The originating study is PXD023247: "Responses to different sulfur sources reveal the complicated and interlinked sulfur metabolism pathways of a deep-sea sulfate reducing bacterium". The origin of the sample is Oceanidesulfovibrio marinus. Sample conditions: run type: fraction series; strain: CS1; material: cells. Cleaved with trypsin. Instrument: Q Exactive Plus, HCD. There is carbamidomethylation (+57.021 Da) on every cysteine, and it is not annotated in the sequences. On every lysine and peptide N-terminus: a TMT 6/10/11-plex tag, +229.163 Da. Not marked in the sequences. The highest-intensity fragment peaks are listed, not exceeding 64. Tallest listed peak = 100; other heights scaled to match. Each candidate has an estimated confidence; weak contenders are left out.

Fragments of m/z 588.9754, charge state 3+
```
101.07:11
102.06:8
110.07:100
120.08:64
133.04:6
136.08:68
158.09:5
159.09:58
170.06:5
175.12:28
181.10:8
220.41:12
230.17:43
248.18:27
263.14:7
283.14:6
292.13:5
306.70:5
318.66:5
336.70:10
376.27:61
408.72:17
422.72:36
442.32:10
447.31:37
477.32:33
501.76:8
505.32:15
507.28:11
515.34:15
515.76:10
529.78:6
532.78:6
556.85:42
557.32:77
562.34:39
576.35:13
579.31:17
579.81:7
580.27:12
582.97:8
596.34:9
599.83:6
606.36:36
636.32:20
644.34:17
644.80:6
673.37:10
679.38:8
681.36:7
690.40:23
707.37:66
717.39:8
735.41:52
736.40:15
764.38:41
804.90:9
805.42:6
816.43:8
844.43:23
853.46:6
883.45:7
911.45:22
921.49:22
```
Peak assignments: 101.07 -> imm. Q, 102.06 -> imm. E, 110.07 -> imm. H, 136.08 -> imm. Y, 159.09 -> imm. W, 230.17 -> tag ion, 292.13 -> int. YQ, 376.27 -> y1, 422.72 -> b4++, 477.32 -> y2, 515.76 -> b5++, 529.78 -> y6++, 579.31 -> b2, 582.97 -> p-H2O+++, 606.36 -> y3, 644.80 -> b7++, 679.38 -> a3, 707.37 -> b3, 717.39 -> y4-H2O, 735.41 -> y4, 816.43 -> a4, 844.43 -> b4, 921.49 -> y5
Best match: WYQHWEETK (firm)
Modifications: only the fixed ones | Calculated mass: 1763.9037 Da | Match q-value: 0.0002 | Taxon: Oceanidesulfovibrio marinus | Measured neutral mass: 1763.904 Da